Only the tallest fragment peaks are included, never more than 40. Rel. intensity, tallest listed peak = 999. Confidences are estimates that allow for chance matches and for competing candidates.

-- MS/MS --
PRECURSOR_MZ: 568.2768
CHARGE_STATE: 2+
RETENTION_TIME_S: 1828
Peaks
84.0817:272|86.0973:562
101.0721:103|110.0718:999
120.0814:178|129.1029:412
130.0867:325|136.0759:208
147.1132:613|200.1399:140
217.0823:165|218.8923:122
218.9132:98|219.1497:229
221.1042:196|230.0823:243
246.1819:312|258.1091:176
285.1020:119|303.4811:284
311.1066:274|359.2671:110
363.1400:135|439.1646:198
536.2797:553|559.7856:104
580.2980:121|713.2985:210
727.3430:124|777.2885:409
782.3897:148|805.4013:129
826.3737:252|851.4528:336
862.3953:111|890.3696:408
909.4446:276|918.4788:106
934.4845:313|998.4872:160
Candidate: HM(ox)EAYELVK
Match probability: 99%
Mods: oxidation on M2 | Calculated monoisotopic mass: 1134.5379 Da | Mass error: +1.0 ppm | Share of listed intensity explained: 64% | Bond coverage: 5 of 8 | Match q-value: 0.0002 | Neutral mass: 1134.539 Da
Labelled peaks: 147.1132 = y1 +K, 246.1819 = y2 +V, 359.2671 = y3 +L, 851.4528 = y7, 998.4872 = y8 +M(ox), 285.1020 = b2 +HM(ox), 777.2885 = b6, 890.3696 = b7 +L, 129.1029 = y1-18, 130.0867 = y1-17, 934.4845 = y8-64, 221.1042 = b2-64, 826.3737 = b7-64, 536.2797 = p-64^2, 84.0817 = imm K-17, 86.0973 = imm L/I, 110.0718 = imm H, 136.0759 = imm Y

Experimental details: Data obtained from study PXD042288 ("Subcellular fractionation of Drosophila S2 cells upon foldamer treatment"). Material from Drosophila melanogaster was analysed. Experimental condition: material: cultured cells; medium: Schneider's Drosophila medium; time: 48 h. Proteins were cut into peptides with trypsin. The fragmentation method was HCD, and the measurements were made on Q Exactive HF.